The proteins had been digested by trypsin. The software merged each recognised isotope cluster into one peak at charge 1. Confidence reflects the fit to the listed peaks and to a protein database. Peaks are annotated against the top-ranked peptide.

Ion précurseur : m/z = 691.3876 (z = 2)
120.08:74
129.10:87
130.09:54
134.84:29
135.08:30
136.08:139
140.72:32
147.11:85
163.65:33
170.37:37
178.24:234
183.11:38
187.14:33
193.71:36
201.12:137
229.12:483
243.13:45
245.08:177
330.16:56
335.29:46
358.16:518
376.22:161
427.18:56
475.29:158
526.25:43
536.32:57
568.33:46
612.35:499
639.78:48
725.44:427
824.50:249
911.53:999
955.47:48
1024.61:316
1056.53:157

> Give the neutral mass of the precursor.
Applying (m/z − 1.00728) × 2 yields 1380.761 Da.

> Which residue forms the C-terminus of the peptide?
Lysine (K)

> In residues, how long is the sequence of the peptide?
Peptide length = 13 residues.

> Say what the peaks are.
129.10 = y1-H2O, 130.09 = y1-NH3, 147.11 = y1, 201.12 = a2, 229.12 = b2, 243.13 = int(EL), 245.08 = int(DE), 330.16 = a3, 358.16 = b3, 376.22 = y4, 475.29 = y5, 568.33 = y11-H2O++, 612.35 = y6, 725.44 = y7, 824.50 = y8, 911.53 = y9, 1024.61 = y10

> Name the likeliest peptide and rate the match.
LDELSVIHVAGTK (confidence 99%)

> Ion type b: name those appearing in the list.
b2 and b3.